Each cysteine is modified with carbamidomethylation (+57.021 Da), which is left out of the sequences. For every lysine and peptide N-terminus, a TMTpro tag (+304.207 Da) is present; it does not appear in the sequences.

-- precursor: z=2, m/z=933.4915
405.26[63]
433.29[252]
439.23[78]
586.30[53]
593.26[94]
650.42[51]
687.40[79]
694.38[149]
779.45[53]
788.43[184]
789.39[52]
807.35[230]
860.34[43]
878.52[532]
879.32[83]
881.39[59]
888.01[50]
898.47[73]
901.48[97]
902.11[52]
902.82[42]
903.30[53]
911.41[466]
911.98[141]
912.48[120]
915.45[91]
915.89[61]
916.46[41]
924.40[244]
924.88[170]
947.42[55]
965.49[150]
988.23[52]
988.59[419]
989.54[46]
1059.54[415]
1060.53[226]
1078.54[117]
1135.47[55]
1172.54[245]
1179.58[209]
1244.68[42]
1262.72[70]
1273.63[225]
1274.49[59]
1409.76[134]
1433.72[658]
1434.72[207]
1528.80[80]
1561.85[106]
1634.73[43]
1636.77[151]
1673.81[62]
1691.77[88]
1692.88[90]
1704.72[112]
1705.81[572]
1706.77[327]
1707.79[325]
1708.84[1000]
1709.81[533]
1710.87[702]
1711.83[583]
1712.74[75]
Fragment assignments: y3 +TYR = 439.23 | y4 +F = 586.30 | y5 +T = 687.40 | y6 +T = 788.43 | y7 +L = 901.48 | y8 +S = 988.59 | y9 +A = 1059.54 | y10 +L = 1172.54 | y11 +T = 1273.63 | y12 +C = 1433.72 | b1 +Q = 433.29 | b2 +C = 593.26 | b3 +T = 694.38 | b4 +L = 807.35 | b5 +A = 878.52 | b6 +S = 965.49 | b7 +L = 1078.54 | b8 +T = 1179.58 | b11 +TFT = 1528.80 | b12 +Y = 1691.77 | b5-H2O = 860.34 | b6-H2O = 947.42 | b9-H2O = 1262.72 | b10-H2O = 1409.76 | b12-H2O = 1673.81 | a1 = 405.26 | a4 = 779.45 | parent-H2O(2+) = 924.40 | b5 isotope = 879.32 | y8 isotope = 989.54 | y11 isotope = 1274.49 | y12 isotope = 1434.72 | b12 isotope = 1692.88
ID: QCTLASLTTFTYR [99%]
Modifications: only the fixed ones
Explained intensity: 46%
Backbone bonds with an ion: 12 of 12
Protein: Histidine phosphatase family protein (KY5_4587, A0A291QDS7)
Location: 181-193
Protein's organism: Streptomyces formicae

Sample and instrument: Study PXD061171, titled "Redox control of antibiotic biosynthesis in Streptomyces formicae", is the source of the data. Organism of origin: Streptomyces formicae. Sample details: material: whole-cell biomass; medium: SFM agar; time: 5 days growth. The protease used was trypsin. The instrument was Orbitrap Eclipse, and the fragmentation method was CID. Fragment m/z values are accurate only to about 0.5.